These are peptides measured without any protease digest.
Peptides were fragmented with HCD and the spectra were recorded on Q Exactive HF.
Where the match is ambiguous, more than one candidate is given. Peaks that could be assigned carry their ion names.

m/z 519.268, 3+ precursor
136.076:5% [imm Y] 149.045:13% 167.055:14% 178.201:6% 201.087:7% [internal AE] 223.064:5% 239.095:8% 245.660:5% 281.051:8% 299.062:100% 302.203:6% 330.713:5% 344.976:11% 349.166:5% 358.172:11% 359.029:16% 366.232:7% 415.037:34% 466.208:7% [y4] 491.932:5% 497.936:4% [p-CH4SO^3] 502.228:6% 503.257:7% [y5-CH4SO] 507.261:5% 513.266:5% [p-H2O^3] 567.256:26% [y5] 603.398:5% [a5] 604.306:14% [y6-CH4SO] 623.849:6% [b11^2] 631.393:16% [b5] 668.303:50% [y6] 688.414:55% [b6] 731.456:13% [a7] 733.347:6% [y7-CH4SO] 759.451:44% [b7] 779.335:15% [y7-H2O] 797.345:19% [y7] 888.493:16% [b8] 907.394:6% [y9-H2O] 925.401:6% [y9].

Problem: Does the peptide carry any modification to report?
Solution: Yes. Reportable: oxidation on M13.

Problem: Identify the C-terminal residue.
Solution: G (glycine).

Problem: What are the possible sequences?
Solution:
  VRVYLGAETTRSM(ox)G (prob. 99%)